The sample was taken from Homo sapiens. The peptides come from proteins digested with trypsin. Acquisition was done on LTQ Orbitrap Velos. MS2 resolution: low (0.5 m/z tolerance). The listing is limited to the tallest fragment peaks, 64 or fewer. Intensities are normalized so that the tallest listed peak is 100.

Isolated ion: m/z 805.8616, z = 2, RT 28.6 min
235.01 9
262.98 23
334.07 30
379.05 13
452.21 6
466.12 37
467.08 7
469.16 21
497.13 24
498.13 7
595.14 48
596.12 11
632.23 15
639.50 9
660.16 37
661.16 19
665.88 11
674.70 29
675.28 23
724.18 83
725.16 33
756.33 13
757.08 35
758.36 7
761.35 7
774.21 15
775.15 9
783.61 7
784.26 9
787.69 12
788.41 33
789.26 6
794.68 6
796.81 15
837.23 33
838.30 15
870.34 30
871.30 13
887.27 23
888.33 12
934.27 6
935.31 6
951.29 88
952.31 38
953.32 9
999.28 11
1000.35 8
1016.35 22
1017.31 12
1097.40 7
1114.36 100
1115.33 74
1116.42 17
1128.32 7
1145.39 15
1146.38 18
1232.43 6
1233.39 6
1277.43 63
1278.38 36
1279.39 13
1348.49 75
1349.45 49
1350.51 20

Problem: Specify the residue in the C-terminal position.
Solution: That is arginine (R).

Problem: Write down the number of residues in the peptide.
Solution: It contains 13 residues.

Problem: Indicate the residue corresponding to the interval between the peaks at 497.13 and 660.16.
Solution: Observed difference: 163.03. Matching residue: tyrosine (Y). Residue mass: 163.06.

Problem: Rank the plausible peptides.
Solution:
#1 VYAYYNLEESCTR - confident

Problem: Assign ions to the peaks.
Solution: a2 235.01 | b2 262.98 | b3 334.07 | y3 379.05 | y4 466.12 | y4 13C 467.08 | a4 469.16 | b4 497.13 | b4 13C 498.13 | y5 595.14 | y5 13C 596.12 | a5 632.23 | y10++ 639.50 | b5 660.16 | b5 13C 661.16 | y11-H2O++ 665.88 | y11++ 674.70 | y6 724.18 | y6 13C 725.16 | y12++ or b6-H2O 756.33 | b6 774.21 | b6 13C 775.15 | prec-H2O++ 796.81 | y7 837.23 | y7 13C 838.30 | b7-NH3 870.34 | b7-NH3 13C 871.30 | b7 887.27 | b7 13C 888.33 | y8-NH3 934.27 | y8 951.29 | y8 13C 952.31 | b8-NH3 999.28 | b8-NH3 13C 1000.35 | b8 1016.35 | b8 13C 1017.31 | y9-NH3 1097.40 | y9 1114.36 | y9 13C 1115.33 | b9-NH3 1128.32 | b9 1145.39 | b10 1232.43 | b10 13C 1233.39 | y10 1277.43 | y10 13C 1278.38 | y11 1348.49 | y11 13C 1349.45

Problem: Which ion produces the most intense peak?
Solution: m/z 1114.36, ion y9, the last 9 residues (YNLEESCTR), charge 1+.

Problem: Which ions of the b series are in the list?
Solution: b2, b3, b4, b5, b6, b7, b8, b9 and b10.

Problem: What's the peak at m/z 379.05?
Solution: m/z: 379.05 | Ion: y3 | Description: the last 3 residues (CTR), charge 1+

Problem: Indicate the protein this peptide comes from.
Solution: Complement C3 (C3, P01024), residues 1479 to 1491.